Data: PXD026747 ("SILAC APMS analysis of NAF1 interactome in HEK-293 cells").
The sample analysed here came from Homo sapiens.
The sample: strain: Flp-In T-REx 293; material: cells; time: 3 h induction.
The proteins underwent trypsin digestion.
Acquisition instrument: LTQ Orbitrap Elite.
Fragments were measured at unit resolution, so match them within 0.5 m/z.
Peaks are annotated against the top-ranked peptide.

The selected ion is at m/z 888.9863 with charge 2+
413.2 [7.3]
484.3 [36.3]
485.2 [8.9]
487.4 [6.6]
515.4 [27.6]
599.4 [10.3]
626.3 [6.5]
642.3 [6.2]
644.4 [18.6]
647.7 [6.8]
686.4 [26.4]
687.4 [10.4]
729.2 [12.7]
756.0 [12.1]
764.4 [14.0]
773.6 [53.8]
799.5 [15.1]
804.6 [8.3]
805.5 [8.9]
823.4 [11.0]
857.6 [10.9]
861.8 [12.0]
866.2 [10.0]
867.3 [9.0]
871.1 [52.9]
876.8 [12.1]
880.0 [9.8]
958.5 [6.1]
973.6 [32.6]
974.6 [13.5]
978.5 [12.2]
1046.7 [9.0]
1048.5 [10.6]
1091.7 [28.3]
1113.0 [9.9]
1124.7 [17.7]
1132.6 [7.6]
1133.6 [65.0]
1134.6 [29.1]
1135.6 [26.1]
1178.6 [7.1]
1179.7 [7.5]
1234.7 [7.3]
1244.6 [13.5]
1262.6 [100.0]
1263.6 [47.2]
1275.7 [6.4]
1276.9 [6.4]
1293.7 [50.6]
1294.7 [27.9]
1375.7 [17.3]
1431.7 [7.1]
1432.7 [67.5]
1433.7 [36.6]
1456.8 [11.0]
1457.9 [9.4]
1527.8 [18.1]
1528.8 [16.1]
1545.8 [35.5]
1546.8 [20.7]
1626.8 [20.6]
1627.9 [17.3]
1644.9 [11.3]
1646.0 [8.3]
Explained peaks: y4 at 484.3, y5 +D at 599.4, y6 +S at 686.4, y7 +I at 799.5, y9 +SS at 973.6, y10 +C(+57.02) at 1133.6, y11 +E at 1262.6, y12 +I at 1375.7, y13 +G at 1432.7, y14 +I at 1545.8, y14++ at 773.6, y15 +V at 1644.9, y15++ at 823.4, b5 at 515.4, b6 +E at 644.4, b7 +C(+57.02) at 804.6, b9 +SS at 978.5, b10 +I at 1091.7, b11 +S at 1178.6, b12 +D at 1293.7, b12++ at 647.7, b13 +Y at 1456.8, b14 +A at 1527.8, b15 +V at 1626.8, y11-H2O at 1244.6, b6-H2O at 626.3, b12-H2O at 1275.7, b14++ or y14-H2O++ at 764.4, p-H2O++ at 880.0, y4 13C at 485.2, y6 13C at 687.4, y9 13C at 974.6, y10 13C at 1134.6, y11 13C at 1263.6, b12 13C at 1294.7, y13 13C at 1433.7, b13 13C at 1457.9, b14 13C at 1528.8, y14 13C at 1546.8, y15 13C at 1646.0
Match: K(+4.03)VIGIEC(+57.02)SSISDYAVK(+4.03) 0.99
Mods: a SILAC label on K1, carbamidomethylation on C7 and a SILAC label on K16
Calculated monoisotopic mass: 1775.9579 Da
Intensity explained: 77%
Bonds covered: 14 of 15
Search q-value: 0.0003
Protein: Protein arginine N-methyltransferase 1 (PRMT1, Q99873)
Taxon: Homo sapiens
Neutral mass: 1775.958 Da
Order not shown by the fragments: none